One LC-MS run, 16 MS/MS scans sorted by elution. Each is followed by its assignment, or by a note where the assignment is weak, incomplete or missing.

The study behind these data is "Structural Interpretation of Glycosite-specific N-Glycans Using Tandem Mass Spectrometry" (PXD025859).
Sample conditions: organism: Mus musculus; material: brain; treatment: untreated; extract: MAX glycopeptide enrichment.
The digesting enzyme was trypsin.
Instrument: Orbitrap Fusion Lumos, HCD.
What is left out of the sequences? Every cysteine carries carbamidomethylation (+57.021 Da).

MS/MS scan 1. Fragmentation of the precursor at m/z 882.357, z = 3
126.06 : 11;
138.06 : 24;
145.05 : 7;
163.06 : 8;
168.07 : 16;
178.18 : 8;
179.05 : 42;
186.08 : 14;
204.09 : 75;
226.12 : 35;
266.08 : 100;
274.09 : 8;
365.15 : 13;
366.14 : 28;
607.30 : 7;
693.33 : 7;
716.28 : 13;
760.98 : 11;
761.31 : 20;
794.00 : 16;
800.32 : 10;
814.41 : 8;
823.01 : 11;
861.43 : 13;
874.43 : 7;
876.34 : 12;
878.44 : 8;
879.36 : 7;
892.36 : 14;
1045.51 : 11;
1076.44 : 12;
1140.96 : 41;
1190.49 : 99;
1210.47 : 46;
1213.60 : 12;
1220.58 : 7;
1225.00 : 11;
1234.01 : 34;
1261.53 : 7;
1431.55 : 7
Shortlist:
1) PQPCAHSDSSEGMGQVNHTMEVSC, probability 0.90
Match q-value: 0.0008
Residues whose order the peaks leave open: P1-Q2, P3-M13, G14-E21
Matched peaks:
m/z 266.08: y2+
m/z 1190.49: b22++
m/z 1210.47: y22++
m/z 179.05: y1+
m/z 1140.96: b21++
m/z 226.12: b2+
m/z 1234.01: b23++
m/z 761.31: b7-NH3+
m/z 365.15: y3+
m/z 1225.00: b23-H2O++
m/z 1261.53: y11+

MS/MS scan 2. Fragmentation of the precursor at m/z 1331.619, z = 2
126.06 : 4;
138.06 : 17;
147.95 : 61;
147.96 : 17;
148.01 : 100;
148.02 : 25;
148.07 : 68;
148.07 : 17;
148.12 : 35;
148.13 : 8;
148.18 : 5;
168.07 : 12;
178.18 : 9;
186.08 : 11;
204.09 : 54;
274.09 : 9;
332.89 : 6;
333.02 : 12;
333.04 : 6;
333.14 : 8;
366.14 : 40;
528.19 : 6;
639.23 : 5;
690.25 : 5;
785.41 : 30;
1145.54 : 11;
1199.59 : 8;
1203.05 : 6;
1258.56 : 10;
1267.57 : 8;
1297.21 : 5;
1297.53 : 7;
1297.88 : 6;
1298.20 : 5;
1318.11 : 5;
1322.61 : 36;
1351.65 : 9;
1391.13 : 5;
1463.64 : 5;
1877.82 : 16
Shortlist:
1) KEDIAIN(deam)GEVEGKEEEEQETQEK, probability 0.90
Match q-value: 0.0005
Residues whose order the peaks leave open: I4-N7, G8-E11, G12-E22
Matched peaks:
m/z 1322.61: precursor-H2O++
m/z 785.41: b7+
m/z 1877.82: y16+
m/z 1145.54: y20++
m/z 1258.56: b22++
m/z 1267.57: y22++
m/z 1199.59: b11+
m/z 1203.05: y21++
m/z 1463.64: y12+

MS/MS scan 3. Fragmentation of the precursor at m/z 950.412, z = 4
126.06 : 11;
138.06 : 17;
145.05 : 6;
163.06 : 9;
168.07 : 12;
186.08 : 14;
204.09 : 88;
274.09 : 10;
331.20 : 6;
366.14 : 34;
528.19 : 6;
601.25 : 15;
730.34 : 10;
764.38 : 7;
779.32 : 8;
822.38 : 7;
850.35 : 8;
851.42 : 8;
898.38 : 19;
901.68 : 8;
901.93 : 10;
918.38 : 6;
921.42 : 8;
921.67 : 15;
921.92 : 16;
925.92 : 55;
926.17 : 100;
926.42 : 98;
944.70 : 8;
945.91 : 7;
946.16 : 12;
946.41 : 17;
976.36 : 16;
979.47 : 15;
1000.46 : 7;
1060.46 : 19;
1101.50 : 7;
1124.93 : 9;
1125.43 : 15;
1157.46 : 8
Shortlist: unknown

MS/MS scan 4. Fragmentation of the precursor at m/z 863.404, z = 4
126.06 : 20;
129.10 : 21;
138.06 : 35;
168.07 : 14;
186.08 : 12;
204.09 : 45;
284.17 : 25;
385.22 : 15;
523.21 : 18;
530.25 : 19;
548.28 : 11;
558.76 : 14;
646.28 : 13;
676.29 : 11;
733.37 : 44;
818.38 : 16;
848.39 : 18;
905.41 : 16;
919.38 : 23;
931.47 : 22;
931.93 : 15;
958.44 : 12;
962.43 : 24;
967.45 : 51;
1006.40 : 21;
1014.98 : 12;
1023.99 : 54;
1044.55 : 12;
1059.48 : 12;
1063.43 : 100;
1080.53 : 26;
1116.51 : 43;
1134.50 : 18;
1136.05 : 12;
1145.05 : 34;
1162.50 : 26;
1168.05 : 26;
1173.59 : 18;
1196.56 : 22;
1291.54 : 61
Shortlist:
1) SREESSGEGSGVEILANRPYTDGPGGN(deam)GQYTHK, probability 0.98
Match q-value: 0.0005
Residues whose order the peaks leave open: S1-S6, G7-G9, N17-D22, G28-Q29, H32-K33
Matched peaks:
m/z 1063.43: b11+
m/z 1291.54: b13+
m/z 1023.99: y19++
m/z 967.45: y18++
m/z 733.37: y6+
m/z 1116.51: y11+
m/z 1145.05: y21++
m/z 1080.53: y20++
m/z 1162.50: b12+
m/z 1168.05: b22++
m/z 284.17: y2+
m/z 962.43: y9+
m/z 919.38: b9+
m/z 1196.56: b23++
m/z 129.10: y1-H2O+
m/z 1006.40: b10+
m/z 530.25: y10++
m/z 848.39: y7+
m/z 1134.50: a12+
m/z 523.21: b11-H2O++
m/z 905.41: y8+
m/z 385.22: y3+
m/z 931.93: y17++
m/z 558.76: y11++
m/z 646.28: b13++
m/z 1136.05: y21-H2O++
m/z 1059.48: y10+
m/z 1014.98: y19-H2O++
m/z 958.44: y18-H2O++
m/z 676.29: b6+
m/z 548.28: y4+

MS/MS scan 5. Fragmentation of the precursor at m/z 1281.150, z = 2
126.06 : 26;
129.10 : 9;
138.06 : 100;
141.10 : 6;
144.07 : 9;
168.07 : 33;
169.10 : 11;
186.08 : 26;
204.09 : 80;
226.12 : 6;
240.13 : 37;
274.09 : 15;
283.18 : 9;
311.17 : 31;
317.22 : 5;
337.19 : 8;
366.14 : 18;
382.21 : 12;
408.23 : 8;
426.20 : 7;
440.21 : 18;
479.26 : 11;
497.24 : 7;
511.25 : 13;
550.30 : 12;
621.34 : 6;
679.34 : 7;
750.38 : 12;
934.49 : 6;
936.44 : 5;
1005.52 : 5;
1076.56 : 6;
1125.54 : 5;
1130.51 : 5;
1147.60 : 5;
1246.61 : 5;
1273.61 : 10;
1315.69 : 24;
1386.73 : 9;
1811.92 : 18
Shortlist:
1) APAAPAAAEPQAEAPAAAASSEQSVAVK, probability 0.99
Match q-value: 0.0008
Residues whose order the peaks leave open: A1-P2, P10-E13, P15-A16, S20-V25, A26-K28
Matched peaks:
m/z 240.13: b3+
m/z 311.17: b4+
m/z 1315.69: y14+
m/z 1811.92: y19+
m/z 440.21: internal PAAAE
m/z 382.21: internal PAAAA
m/z 750.38: b9+
m/z 550.30: b7+
m/z 169.10: b2+
m/z 479.26: b6+
m/z 129.10: y1-H2O+
m/z 1386.73: y15+
m/z 283.18: a4+
m/z 337.19: internal PAAP
m/z 408.23: b5+
m/z 497.24: internal PQAEA
m/z 426.20: internal AEPQ
m/z 934.49: y9+
m/z 621.34: b8+
m/z 1076.56: y11+
m/z 141.10: a2+
m/z 1005.52: y10+
m/z 1147.60: y12+
m/z 317.22: y3+
m/z 1246.61: b14+

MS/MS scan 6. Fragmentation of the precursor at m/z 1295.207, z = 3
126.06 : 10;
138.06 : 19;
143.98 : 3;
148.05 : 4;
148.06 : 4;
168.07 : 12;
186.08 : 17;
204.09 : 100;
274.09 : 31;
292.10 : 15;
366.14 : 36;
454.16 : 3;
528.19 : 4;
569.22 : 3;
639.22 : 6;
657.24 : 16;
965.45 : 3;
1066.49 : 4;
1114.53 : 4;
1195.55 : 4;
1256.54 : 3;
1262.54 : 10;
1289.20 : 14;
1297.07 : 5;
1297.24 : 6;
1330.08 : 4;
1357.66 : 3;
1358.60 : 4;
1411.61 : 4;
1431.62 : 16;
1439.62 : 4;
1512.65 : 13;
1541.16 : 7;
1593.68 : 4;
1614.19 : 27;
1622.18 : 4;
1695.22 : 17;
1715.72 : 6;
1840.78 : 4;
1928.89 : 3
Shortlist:
1) ETTQPETCDGHGCETVS(ph)PSNSATPVSLGVQS(ph)PEHK, probability 0.20
2) ETTQPETCDGHGCETVSPSNSAT(ph)PVSLGVQS(ph)PEHK, probability 0.10
3) ETTQPETCDGHGCETVSPSNS(ph)ATPVSLGVQS(ph)PEHK, probability 0.05
Localization is not certain.
Matched peaks, taking the likeliest candidate:
m/z 1289.20: precursor-H2O+++
m/z 1262.54: precursor-H3PO4+++
m/z 1411.61: y26++
m/z 1357.66: y12+

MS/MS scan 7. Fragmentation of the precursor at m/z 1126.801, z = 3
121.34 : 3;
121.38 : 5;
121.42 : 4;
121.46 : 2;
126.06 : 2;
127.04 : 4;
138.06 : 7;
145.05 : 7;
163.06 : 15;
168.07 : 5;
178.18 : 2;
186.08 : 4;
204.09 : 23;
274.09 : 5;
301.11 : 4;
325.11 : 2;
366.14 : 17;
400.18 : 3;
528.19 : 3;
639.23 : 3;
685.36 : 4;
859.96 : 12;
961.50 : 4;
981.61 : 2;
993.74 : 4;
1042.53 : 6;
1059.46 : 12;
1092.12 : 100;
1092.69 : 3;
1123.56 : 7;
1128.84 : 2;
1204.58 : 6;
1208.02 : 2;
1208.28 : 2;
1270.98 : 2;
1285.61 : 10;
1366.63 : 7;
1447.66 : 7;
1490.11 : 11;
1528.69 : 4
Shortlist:
1) DGQVPEVLGCGCDPHGSISSQCDAAGQCQCK isolated at M+1, probability 0.15
2) DGQVPEVLGCGCDPHGSISSQ(deam)CDAAGQCQCK, probability 0.10
3) DGQVPEVLGCGCDPHGSISSQCDAAGQ(deam)CQCK, probability 0.10
4) DGQVPEVLGCGCDPHGSISSQCDAAGQCQ(deam)CK, probability 0.10
Matched peaks, taking the likeliest candidate:
m/z 301.11: b3+
m/z 400.18: b4+

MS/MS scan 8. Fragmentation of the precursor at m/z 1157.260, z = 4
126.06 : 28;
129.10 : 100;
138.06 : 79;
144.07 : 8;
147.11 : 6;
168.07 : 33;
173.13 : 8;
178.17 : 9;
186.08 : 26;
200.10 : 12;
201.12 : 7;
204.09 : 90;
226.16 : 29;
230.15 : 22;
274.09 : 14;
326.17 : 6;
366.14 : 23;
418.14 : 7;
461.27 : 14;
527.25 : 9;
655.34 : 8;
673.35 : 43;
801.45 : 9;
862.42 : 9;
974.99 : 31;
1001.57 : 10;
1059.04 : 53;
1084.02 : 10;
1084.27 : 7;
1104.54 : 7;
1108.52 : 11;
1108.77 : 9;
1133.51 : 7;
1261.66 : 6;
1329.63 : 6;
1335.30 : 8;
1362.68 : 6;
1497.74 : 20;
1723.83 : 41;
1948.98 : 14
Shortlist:
1) VTKPDLVHQEAVDKEES(ph)YES(ph)SGEHES(ph)LTMESLKPDEGKK, probability 0.05
2) VTKPDLVHQEAVDKEES(ph)YESS(ph)GEHES(ph)LTMESLKPDEGKK, probability 0.05
3) VTKPDLVHQEAVDKEES(ph)YES(ph)S(ph)GEHESLTMESLKPDEGKK, probability 0.05
4) VTKPDLVHQEAVDKEESYES(ph)S(ph)GEHES(ph)LTMESLKPDEGKK, probability 0.05
Localization is not certain.
Matched peaks, taking the likeliest candidate:
m/z 129.10: y1-H2O+
m/z 673.35: y6+
m/z 461.27: y4+
m/z 1001.57: y9+
m/z 801.45: y7+
m/z 655.34: y6-H2O+
m/z 173.13: a2+
m/z 201.12: b2+
m/z 147.11: y1+
m/z 1261.66: y11+

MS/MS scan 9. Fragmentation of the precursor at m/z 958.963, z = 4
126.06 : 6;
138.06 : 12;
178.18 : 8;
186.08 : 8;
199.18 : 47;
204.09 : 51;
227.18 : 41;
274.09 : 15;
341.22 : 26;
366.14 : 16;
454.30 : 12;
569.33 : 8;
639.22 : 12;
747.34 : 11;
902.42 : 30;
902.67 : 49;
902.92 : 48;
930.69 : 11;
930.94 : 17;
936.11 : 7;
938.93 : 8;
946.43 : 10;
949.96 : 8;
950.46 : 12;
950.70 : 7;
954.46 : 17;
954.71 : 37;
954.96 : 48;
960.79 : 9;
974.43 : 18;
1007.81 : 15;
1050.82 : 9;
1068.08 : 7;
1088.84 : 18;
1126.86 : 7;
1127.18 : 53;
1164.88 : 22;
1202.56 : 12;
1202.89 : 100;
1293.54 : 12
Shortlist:
1) IINLDNESQTTSSSNN(deam)EKPEQEKEEDIAVLAEEK, probability 0.10
2) IINLDNESQTTSSSN(deam)NEKPEQEKEEDIAVLAEEK, probability 0.10
3) IINLDN(deam)ESQTTSSSNNEKPEQEKEEDIAVLAEEK, probability 0.10
4) IINLDNESQTTSSSNNEKPEQEKEEDIAVLAEEK isolated at M+1, probability 0.10
Matched peaks, taking the likeliest candidate:
m/z 1202.89: y32+++
m/z 1127.18: y30+++
m/z 902.67: y32++++ M+1
m/z 902.92: y32++++ M+2
m/z 954.96: precursor-NH3++++ M+1
m/z 199.18: a2+
m/z 227.18: b2+
m/z 954.71: precursor-NH3++++
m/z 902.42: y32++++
m/z 341.22: b3+
m/z 1164.88: y31+++
m/z 1088.84: y29+++
m/z 930.94: y33++++ M+1
m/z 954.46: precursor-H2O++++
m/z 1007.81: y27+++
m/z 454.30: b4+
m/z 930.69: y33++++
m/z 1050.82: y28+++
m/z 569.33: b5+
m/z 936.11: y25+++

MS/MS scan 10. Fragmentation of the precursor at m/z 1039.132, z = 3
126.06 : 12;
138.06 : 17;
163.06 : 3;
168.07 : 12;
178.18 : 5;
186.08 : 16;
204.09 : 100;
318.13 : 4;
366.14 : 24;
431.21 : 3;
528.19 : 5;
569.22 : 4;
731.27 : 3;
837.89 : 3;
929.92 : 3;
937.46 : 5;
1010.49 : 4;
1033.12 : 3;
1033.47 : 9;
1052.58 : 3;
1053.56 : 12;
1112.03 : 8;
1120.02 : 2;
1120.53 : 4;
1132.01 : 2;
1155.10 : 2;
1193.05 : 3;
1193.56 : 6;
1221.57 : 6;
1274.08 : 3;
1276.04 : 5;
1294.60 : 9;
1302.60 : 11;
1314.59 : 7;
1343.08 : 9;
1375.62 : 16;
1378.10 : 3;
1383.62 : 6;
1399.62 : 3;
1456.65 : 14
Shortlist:
1) STELGSDYYELSDSRGSAQESLDTIS(ph)PK, probability 0.35
2) STELGSDYY(ph)ELSDSRGSAQESLDTISPK, probability 0.05
Localization is not certain.
Matched peaks, taking the likeliest candidate:
m/z 1343.08: y24++
m/z 318.13: b3+
m/z 431.21: b4+
m/z 1033.12: precursor-H2O+++
m/z 1399.62: y25++

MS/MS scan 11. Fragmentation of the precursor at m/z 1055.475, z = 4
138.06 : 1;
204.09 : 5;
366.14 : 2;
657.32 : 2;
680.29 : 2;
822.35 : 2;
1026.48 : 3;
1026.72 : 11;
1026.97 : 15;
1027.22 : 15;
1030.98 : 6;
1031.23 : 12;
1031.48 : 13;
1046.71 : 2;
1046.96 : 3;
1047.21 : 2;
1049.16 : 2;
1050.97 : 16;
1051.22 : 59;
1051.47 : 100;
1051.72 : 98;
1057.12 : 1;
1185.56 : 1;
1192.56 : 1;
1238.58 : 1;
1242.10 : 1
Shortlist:
1) QS(ph)PDHPTLGASVLHITENGPTEVDYS(ph)PSDIQDSSLSHK, probability 0.25
2) QSPDHPTLGAS(ph)VLHITENGPTEVDYS(ph)PSDIQDSSLSHK, probability 0.05
Localization is not certain.
Matched peaks, taking the likeliest candidate:
m/z 1051.47: precursor-NH3++++ M+1
m/z 1051.72: precursor-NH3++++ M+2
m/z 1051.22: precursor-NH3++++
m/z 1050.97: precursor-H2O++++
m/z 1031.48: precursor-H3PO4++++ M+2
m/z 1031.23: precursor-H3PO4++++ M+1
m/z 1030.98: precursor-H3PO4++++
m/z 657.32: y12++
m/z 822.35: y14++

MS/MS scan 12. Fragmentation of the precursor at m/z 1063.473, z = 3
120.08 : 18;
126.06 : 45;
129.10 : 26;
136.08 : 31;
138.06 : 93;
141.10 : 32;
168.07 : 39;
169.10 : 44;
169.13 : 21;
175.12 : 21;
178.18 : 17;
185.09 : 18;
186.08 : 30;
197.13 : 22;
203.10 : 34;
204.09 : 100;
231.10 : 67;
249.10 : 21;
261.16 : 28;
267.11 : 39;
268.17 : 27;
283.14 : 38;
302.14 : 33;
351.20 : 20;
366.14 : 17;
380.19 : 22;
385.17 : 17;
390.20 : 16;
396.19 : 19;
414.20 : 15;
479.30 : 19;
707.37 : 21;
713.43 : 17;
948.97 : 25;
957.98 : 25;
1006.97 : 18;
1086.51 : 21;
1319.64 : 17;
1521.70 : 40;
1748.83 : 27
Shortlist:
1) TEATQGLDYVPSAGTIS(ph)PTSS(ph)LEEDKGFK, probability 0.20
2) TEATQGLDYVPSAGTIS(ph)PTS(ph)SLEEDKGFK, probability 0.15
3) TEATQGLDYVPSAGTIS(ph)PT(ph)SSLEEDKGFK, probability 0.05
Localization is not certain.
Matched peaks, taking the likeliest candidate:
m/z 231.10: b2+
m/z 203.10: a2+
m/z 302.14: b3+
m/z 136.08: imm Y
m/z 129.10: y1-H2O+
m/z 351.20: y3+
m/z 479.30: y4+
m/z 1006.97: y19-H3PO4++
m/z 120.08: imm F
m/z 385.17: b4-H2O+
m/z 1319.64: y12-H3PO4+
m/z 414.20: internal QGLD

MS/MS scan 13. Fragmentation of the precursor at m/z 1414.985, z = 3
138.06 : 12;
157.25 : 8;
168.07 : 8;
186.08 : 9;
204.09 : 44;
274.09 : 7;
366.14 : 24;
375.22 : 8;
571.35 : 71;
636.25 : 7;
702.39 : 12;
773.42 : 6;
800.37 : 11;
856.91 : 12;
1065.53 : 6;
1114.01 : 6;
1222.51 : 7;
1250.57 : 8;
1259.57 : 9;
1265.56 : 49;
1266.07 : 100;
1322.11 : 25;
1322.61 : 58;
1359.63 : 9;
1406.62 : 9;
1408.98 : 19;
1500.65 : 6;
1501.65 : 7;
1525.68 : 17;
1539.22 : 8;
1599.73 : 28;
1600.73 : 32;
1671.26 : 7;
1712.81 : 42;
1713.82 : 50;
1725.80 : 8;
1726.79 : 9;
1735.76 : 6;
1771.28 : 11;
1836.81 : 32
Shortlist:
1) AAGTECLQASHCTLVLPEGTEGSFSIDSEEYEAMPVEVK isolated at M+1, probability 0.80
Matched peaks:
m/z 1266.07: y23++ M+1
m/z 571.35: y5+
m/z 1322.61: y24++ M+1
m/z 1713.82: b16+ M+1
m/z 1265.56: y23++
m/z 1712.81: b16+
m/z 1600.73: b15+ M+1
m/z 1599.73: b15+
m/z 1322.11: y24++
m/z 1408.98: precursor-NH3+++
m/z 1525.68: y13+
m/z 702.39: y6+
m/z 856.91: b16++
m/z 800.37: b15++
m/z 1726.79: y15+ M+1
m/z 375.22: y3+
m/z 1725.80: y15+
m/z 1250.57: b24-NH3++
m/z 1501.65: b14+ M+1
m/z 1500.65: b14+
m/z 1065.53: y9+
m/z 773.42: y7+

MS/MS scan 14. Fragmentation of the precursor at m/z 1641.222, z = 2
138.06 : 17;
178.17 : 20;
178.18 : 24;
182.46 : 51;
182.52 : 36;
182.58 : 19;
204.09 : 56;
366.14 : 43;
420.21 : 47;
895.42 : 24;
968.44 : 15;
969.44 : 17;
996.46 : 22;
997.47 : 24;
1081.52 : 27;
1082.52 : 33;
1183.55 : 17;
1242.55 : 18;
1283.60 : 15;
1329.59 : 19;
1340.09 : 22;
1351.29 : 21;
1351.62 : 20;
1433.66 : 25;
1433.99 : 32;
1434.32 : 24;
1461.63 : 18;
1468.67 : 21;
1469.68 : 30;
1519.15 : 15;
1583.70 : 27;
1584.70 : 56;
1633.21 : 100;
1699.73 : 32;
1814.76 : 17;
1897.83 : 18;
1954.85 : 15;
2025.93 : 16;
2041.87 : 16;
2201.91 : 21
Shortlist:
1) VFDAGDYSLLCSGPSEN(deam)GQTWTGGDFVSADK, probability 0.85
Residues whose order the peaks leave open: V1-L9, C11-E16, G18-Q19, T20-W21, G23-V27, S28-K31
Matched peaks:
m/z 420.21: y4+
m/z 1082.52: b10+ M+1
m/z 1469.68: y14+ M+1
m/z 1081.52: b10+
m/z 1583.70: y15+
m/z 895.42: y9+
m/z 997.47: y10+ M+1
m/z 996.46: y10+
m/z 1468.67: y14+
m/z 969.44: b9+ M+1
m/z 1283.60: y12+
m/z 968.44: b9+

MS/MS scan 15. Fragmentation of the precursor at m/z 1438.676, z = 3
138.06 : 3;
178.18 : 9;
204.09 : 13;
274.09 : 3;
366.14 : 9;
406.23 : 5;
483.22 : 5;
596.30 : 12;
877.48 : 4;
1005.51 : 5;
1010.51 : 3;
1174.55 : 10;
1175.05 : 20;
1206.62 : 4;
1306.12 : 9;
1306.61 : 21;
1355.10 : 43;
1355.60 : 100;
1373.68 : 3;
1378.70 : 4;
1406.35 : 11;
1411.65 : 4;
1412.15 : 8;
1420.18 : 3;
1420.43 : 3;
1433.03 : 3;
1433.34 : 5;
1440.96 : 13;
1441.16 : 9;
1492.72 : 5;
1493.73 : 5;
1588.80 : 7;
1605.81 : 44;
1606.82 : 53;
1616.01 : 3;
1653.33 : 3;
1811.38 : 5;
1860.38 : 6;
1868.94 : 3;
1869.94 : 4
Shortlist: no peptide assigned

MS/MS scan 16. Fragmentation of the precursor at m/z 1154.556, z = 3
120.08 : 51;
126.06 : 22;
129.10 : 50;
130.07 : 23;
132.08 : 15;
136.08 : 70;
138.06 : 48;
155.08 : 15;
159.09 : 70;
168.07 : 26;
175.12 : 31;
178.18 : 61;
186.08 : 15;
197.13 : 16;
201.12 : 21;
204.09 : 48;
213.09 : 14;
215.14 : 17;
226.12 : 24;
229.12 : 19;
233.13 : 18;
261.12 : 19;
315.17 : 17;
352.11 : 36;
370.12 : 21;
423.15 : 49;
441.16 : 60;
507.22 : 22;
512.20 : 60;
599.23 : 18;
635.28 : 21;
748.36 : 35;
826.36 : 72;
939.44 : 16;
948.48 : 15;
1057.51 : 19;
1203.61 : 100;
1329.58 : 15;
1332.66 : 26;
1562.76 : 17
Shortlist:
1) T(ph)ATAASNLIEVFVDGQSVM(ox)VEPGTTVLQACEK, probability 0.35
2) TATAAS(ph)NLIEVFVDGQSVM(ox)VEPGTTVLQACEK, probability 0.15
3) TAT(ph)AASNLIEVFVDGQSVM(ox)VEPGTTVLQACEK, probability 0.10
Localization is not certain.
Matched peaks, taking the likeliest candidate:
m/z 1203.61: y11+
m/z 120.08: imm F
m/z 129.10: y1-H2O+
m/z 748.36: y6+
m/z 1332.66: y12+
m/z 507.22: y4+
m/z 635.28: y5+
m/z 315.17: internal SNL
m/z 948.48: y8+
m/z 155.08: b2-H3PO4+